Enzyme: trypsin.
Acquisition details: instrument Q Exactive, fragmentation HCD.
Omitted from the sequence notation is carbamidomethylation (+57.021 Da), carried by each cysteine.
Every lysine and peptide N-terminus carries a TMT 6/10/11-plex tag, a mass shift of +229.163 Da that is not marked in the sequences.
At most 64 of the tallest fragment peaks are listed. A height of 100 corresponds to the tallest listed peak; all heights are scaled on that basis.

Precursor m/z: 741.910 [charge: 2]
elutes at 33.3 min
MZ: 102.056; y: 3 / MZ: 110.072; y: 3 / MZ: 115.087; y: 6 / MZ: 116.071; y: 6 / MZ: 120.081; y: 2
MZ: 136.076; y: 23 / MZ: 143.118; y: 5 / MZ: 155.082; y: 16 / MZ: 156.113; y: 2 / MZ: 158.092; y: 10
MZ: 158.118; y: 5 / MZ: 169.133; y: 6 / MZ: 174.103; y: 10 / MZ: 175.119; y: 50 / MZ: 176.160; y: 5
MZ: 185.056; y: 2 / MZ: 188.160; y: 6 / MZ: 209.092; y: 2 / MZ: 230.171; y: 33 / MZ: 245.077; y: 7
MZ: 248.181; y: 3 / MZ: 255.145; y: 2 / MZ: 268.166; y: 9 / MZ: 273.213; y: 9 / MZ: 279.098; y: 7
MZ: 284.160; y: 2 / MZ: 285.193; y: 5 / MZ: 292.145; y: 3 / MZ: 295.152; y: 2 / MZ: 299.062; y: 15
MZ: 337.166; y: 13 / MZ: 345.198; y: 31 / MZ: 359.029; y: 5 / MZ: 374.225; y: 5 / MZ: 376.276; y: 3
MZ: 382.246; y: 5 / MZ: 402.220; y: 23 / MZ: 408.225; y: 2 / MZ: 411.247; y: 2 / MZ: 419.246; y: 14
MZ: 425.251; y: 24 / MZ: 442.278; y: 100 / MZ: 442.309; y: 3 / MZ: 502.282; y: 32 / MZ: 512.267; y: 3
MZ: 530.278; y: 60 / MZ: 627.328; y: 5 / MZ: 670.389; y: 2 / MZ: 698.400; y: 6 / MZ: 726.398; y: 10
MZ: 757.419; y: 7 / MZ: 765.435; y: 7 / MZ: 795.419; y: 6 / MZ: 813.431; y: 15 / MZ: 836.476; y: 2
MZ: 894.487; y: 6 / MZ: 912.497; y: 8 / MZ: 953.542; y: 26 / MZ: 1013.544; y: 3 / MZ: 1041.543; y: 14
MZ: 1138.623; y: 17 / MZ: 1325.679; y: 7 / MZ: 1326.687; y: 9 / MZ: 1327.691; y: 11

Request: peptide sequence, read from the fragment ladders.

For the precursor at m/z 741.910 in charge state 2+, the neutral mass is 1481.805 Da.

y ladder as read from the C-terminus, with water plus a proton (19.018) as the base:
y1 175.119: +156.101 = R
y ion 442.278: +267.159 = an unread stretch
y ion 670.389: +228.111 = a gap (could be D + L/I, or E + V, or M + P, in either order)
y ion 757.419: +87.030 = S
y ion 953.542: +196.123 = a gap (could be P + V, in either order)
y ion 1138.623: +185.081 = a gap (could be A + N, or G + Q, in either order)
From the final y ion to the whole peptide (MH+): 344.19 = D with the terminal +229.16

b series (read from the N-terminus; start 1.007, a proton):
b1 345.198: +344.191 = D with the terminal +229.16
b2 402.220: +57.022 = G
b3 530.278: +128.058 = Q
b4 627.328: +97.050 = P
b5 726.398: +99.070 = V
b6 813.431: +87.033 = S
b7 912.497: +99.066 = V
b8 1041.543: +129.046 = E

Sequence with mass gaps: DGQPVSVE[267.159]R.

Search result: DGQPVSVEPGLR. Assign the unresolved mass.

Gap 267.159 -> PGL (267.158)
Peptide mass: 1481.804 Da (calculated).

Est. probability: 99%
Peaks accounted for:
442.278	y4
530.278	b3
175.119	y1
230.171	tag ion
502.282	a3
345.198	b1
953.542	y9
425.251	y4-NH3
402.220	b2
1138.623	y11
155.082	internal-PG
813.431	b6
1041.543	b8
726.398	b5
158.092	y1-NH3
268.166	internal-PGL
912.497	b7
757.419	y7
894.487	b7-H2O
795.419	b6-H2O
698.400	a5
374.225	a2
627.328	b4
1013.544	a8
102.056	E immonium
512.267	b3-H2O
670.389	y6
284.160	internal-PVS